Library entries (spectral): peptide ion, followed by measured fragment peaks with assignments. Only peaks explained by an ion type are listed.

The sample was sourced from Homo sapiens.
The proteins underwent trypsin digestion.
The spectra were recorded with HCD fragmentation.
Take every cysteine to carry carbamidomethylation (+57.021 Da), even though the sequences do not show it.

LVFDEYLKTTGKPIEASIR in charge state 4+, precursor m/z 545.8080
102.055 19 imm(E)
120.081 100 imm(F)
136.076 39 imm(Y)
173.129 10 internal SI-CO
175.119 18 y1
185.165 70 a2
186.124 11 internal GK
201.124 12 internal SI
213.160 14 b2
235.107 13 internal FD-CO
245.076 14 internal DE
263.103 22 internal FD
392.145 13 internal FDE
393.229 17 y7(2+)
408.140 12 internal DEY
446.273 16 y4
575.315 38 y5
650.887 10 y12(2+)
688.400 21 y6
785.452 72 y7
1071.612 10 y10
1172.666 13 y11
Probability correct: 0.99